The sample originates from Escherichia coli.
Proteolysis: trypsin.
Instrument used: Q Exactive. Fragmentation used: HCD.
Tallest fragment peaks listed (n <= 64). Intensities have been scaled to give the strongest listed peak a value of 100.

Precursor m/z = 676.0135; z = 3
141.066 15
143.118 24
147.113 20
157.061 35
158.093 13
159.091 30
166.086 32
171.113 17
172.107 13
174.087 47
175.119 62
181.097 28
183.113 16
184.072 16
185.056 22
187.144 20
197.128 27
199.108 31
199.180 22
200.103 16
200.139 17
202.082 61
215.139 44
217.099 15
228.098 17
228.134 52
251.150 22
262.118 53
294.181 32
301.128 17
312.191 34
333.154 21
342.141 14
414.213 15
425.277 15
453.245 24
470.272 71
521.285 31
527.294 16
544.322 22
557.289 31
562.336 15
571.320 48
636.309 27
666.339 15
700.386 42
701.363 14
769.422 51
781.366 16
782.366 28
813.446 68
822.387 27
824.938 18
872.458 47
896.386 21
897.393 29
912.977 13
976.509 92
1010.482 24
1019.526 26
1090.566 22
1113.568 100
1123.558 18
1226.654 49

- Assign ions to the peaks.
  y1-NH3+ 158.09, int PT-CO 171.11, a2+ 174.09, y1+ 175.12, int PT-H2O 181.10, b2-H2O+ 184.07, b2-NH3+ 185.06, int TI-CO 187.14, int TI-H2O 197.13, int PT 199.11, b2+ 202.08, int TI 215.14, int IH 251.15, int PTI-H2O 294.18, int HY 301.13, int PTI 312.19, b4-H2O+ 342.14, int IHY 414.21, int PTII 425.28, y4-NH3+ 453.25, y4+ 470.27, int IIHY 527.29, y9++ 557.29, int PTIIH 562.34, y5+ 571.32, y13++ 769.42, b8-H2O+ 782.37, y7+ 813.45, y14-H2O++ 824.94, y16++ 912.98, y8+ 976.51, y9+ 1113.57, y10+ 1226.65

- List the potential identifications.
    NSGTEPTIIHYLETPPTR: confident, 99%

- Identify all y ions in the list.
  y1, y4, y5, y7, y8, y9, y10, y13 and y16.